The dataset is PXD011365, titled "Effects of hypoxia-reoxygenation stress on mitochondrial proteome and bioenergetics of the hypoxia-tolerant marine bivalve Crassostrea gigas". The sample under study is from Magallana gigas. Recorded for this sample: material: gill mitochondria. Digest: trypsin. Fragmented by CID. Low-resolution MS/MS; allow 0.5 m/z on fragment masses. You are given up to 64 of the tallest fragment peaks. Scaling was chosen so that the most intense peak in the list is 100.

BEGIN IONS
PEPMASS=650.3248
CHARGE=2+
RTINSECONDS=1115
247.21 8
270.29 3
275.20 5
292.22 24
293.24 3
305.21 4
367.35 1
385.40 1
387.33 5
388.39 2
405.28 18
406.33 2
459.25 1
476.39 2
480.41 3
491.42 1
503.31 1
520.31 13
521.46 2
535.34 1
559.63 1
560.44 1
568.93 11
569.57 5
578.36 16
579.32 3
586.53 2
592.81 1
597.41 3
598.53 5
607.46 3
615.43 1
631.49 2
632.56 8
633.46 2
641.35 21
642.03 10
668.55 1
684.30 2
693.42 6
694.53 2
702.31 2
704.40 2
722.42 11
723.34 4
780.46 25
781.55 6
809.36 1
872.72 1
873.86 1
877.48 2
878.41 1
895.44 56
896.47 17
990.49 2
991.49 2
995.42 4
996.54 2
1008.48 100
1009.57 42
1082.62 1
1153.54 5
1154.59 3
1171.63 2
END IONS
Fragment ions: 305.21 y3+ +SAK | 578.36 y6+ +SSV | 693.42 y7+ +D | 780.46 y8+ +S | 895.44 y9+ +D | 1008.48 y10+ +I | 568.93 y11++ +K | 292.22 b2+ +YK | 405.28 b3+ +I | 520.31 b4+ +D | 607.46 b5+ +S | 722.42 b6+ +D | 896.47 b8+ +SS | 995.42 b9+ +V | 1153.54 b11+ +SA | 990.49 y10-H2O+ | 275.20 b2-NH3+ | 641.35 p-H2O++ | 406.33 b3+ 13C | 521.46 b4+ 13C | 694.53 y7+ 13C | 723.34 b6+ 13C | 781.55 y8+ 13C | 996.54 b9+ 13C | 1009.57 y10+ 13C | 1154.59 b11+ 13C
ID: YKIDSDSSVSAK [confident]
Precursor mass error: -0.3 ppm
Bonds covered: 9 of 11
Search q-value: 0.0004